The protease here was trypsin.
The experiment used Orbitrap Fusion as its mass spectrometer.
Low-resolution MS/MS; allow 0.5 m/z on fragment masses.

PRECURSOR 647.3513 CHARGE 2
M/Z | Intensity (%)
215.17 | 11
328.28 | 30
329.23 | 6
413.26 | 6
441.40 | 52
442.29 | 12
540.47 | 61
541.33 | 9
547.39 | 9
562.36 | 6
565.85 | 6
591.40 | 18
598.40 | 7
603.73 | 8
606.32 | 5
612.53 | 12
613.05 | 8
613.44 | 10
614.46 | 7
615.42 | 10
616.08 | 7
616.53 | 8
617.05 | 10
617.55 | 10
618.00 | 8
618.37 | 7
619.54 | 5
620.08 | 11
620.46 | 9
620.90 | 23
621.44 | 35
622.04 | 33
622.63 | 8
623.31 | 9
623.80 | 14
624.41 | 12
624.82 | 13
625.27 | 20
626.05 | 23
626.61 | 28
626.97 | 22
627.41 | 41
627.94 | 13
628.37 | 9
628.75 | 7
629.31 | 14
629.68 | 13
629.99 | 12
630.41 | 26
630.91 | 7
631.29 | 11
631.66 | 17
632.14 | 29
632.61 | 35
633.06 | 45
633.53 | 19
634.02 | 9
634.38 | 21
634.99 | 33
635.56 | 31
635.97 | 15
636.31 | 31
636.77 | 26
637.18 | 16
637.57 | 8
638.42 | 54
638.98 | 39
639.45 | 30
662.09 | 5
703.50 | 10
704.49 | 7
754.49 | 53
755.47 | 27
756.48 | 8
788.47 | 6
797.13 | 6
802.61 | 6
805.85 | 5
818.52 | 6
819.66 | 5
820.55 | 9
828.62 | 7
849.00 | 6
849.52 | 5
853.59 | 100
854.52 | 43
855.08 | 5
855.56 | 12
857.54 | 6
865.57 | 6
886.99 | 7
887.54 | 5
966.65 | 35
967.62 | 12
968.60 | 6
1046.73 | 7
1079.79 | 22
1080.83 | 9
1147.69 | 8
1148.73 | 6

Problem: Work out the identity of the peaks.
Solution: y5 591.40, y6 754.49, y7 853.59, y8 966.65, y9 1079.79, b2 215.17, b3 328.28, b4 441.40, b5 540.47, b6 703.50, b7 818.52, b9 1046.73, b10 1147.69, parent-H2O++ 638.42, b4 isotope 442.29, b5 isotope 541.33, y6 isotope 755.47, y7 isotope 854.52, y8 isotope 967.62, y9 isotope 1080.83, b10 isotope 1148.73

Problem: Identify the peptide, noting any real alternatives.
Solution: DVLIVYDDLTK, near certain, 99%

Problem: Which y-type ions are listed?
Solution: y5, y6, y7, y8 and y9.

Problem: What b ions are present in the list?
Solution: b2, b3, b4, b5, b6, b7, b9 and b10.

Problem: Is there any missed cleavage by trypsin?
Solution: None present.